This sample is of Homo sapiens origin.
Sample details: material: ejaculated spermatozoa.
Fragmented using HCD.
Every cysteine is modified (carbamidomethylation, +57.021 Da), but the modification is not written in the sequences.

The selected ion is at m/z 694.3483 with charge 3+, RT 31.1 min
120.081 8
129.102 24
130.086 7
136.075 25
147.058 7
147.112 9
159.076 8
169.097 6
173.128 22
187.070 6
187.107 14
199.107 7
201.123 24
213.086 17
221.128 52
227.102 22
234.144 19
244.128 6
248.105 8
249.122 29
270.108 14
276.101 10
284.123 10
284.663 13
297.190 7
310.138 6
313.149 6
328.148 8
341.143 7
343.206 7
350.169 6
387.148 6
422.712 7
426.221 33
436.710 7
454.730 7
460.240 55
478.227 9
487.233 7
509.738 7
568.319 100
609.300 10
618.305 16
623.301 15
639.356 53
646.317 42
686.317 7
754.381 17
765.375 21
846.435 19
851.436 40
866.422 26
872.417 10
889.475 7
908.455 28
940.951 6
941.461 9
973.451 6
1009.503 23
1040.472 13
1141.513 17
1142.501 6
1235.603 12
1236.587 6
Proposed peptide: LSPAKDAYPETGPDAPQRPA
How sure: 99%
Monoisotopic mass: 2080.0225 Da | Mass error: +0.3 ppm | Share of listed intensity explained: 62% | Protein: CKLF-like MARVEL transmembrane domain-containing protein 1 (CMTM1, Q8IZ96) | Residues: 150-169 | Species: Homo sapiens
Peaks accounted for:
187.107 → y2
343.206 → y3
568.319 → y5
284.663 → y5++
639.356 → y6
754.381 → y7
851.436 → y8
426.221 → y8++
908.455 → y9
454.730 → y9++
1009.503 → y10
1235.603 → y12
618.305 → y12++
940.951 → y18++
201.123 → b2
846.435 → b8
169.097 → y2-H2O
609.300 → y12-H2O++
173.128 → a2
159.076 → TG internal
187.070 → DA internal
199.107 → PE-CO internal
213.086 → PD internal
227.102 → PE internal
244.128 → KD internal
270.108 → GPD internal
284.123 → PDA internal
297.190 → PAK internal
310.138 → PET-H2O internal
328.148 → PET internal
341.143 → GPDA internal
478.227 → KDAY internal
646.317 → PAKDAY internal
136.075 → Imm-Y
941.461 → y18++ isotope